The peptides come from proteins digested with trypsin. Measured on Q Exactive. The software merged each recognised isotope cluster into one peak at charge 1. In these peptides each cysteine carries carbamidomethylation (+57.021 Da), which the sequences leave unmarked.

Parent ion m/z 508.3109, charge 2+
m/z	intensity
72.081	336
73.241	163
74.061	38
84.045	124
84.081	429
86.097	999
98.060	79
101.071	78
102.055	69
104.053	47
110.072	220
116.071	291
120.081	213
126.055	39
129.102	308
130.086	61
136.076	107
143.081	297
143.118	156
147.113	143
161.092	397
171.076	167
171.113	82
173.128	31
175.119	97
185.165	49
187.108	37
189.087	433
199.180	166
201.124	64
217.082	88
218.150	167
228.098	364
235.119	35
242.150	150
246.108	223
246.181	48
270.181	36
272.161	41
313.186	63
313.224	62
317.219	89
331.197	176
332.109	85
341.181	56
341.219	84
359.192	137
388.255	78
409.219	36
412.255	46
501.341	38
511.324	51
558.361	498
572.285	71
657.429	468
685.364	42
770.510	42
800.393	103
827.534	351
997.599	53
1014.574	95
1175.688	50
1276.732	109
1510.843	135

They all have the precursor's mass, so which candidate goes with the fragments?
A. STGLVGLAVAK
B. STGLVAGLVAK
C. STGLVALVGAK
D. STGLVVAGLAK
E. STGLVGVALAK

Answer: A
The number of matched b and y ions is 12 for A, 10 for B, 9 for C, 10 for D and 10 for E.

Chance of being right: 0.99
Marked peaks: 72.08 = imm(V), 74.06 = imm(T), 84.08 = imm(K-NH3), 86.10 = imm(L/I), 129.10 = y1-H2O, 130.09 = y1-NH3, 143.12 = internal GL-CO, 147.11 = y1, 161.09 = a2, 171.08 = b2-H2O, 171.11 = internal GL, 189.09 = b2, 201.12 = y2-NH3, 218.15 = y2, 228.10 = b3-H2O, 242.15 = internal GLA, 246.11 = b3, 270.18 = internal GLV, 272.16 = internal TGL, 317.22 = y3, 331.20 = a4, 341.18 = b4-H2O, 341.22 = internal VGLA, 359.19 = b4, 388.26 = y4, 501.34 = y5, 558.36 = y6, 657.43 = y7, 770.51 = y8, 827.53 = y9